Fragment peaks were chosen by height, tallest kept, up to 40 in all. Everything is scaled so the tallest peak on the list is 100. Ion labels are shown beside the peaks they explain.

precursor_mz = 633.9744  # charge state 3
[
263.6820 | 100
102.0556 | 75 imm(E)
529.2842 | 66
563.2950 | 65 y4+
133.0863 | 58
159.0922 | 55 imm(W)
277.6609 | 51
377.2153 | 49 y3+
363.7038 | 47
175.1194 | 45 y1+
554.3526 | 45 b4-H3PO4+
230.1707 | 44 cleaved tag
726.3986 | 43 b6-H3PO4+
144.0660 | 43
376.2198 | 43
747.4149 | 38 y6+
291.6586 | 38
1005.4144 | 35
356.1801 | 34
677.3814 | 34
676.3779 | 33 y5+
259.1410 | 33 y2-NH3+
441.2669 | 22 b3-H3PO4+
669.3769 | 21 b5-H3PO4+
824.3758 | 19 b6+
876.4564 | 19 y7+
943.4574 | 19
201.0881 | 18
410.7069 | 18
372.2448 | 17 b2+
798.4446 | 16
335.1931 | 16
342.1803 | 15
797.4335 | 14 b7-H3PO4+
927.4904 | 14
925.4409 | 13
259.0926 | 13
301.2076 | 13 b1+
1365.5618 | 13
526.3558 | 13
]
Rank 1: (tmt)-AAS(ph)LDGAEEALWTTR
Estimated probability: 0.99
Intensity explained: 48% | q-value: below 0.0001 | From protein: Long-chain-fatty-acid--CoA ligase ACSBG1 (Acsbg1, Q99PU5) | Residues: 68-82 | Residues whose order the peaks leave open: S3-G6, A7-E8

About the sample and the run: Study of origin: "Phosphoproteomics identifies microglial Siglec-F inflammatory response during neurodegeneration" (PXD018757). The sample analysed here came from Mus musculus. Urea lysis, trypsin digestion, TMT 6/10-plex labelling, pTyr IP plus IMAC, pSer/pThr motif IP, high-pH fractionation, Fe-NTA; nanoLC-MS/MS on Q Exactive Plus/HF-X Orbitrap, HCD. The enzyme used for digestion was trypsin. Ion dissociation was performed by HCD.